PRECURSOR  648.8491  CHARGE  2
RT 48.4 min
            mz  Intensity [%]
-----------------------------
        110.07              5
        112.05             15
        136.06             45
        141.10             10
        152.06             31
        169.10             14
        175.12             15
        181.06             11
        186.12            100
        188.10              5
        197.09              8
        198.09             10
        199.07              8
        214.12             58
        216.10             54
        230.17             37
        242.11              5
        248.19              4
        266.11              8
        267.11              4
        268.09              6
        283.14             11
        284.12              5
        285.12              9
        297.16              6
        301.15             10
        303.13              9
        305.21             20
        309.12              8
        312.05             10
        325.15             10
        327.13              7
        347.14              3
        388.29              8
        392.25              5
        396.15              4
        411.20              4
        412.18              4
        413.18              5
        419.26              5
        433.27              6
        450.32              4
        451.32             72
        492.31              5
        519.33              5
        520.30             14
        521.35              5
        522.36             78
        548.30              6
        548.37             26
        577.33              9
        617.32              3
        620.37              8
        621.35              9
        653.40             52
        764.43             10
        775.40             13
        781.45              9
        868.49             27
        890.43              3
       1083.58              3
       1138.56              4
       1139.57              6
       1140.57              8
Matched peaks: 451.32 is y1 +K(+304.21) | 522.36 is y2 +A | 653.40 is y3 +M | 781.45 is y4 +Q | 868.49 is y5 +S | 1083.58 is y7 +SQ | 214.12 is b2 +NV | 301.15 is b3 +S | 764.43 is y4-NH3 | 197.09 is b2-NH3 | 283.14 is b3-H2O | 284.12 is b3-NH3 | 411.20 is b4-H2O | 412.18 is b4-NH3 | 186.12 is a2 | 188.10 is internal-SQ-CO | 198.09 is internal-SQ-H2O | 216.10 is internal-SQ | 285.12 is internal-SQS-H2O | 303.13 is internal-SQS | 347.14 is internal-SQM | 305.21 is tag ion
Ranking:
* NVSQSQMAK(+304.21) (99%)
Formula: C47[13C]7H94N14[15N]2O18S
Calculated mass: 1295.6828 Da
Intensity explained: 57%
Backbone bonds with an ion: 7 of 8
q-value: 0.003
Source protein: Signal recognition particle subunit SRP54 (SRP54, P61011)
Location: 449-457
Taxon: Homo sapiens
Order not shown by the fragments: N1-V2

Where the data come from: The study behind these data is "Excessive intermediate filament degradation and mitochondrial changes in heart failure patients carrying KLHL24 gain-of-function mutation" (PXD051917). The sample was sourced from Homo sapiens. The digestion used trypsin. Spectra from Orbitrap Exploris 480, fragmentation method HCD.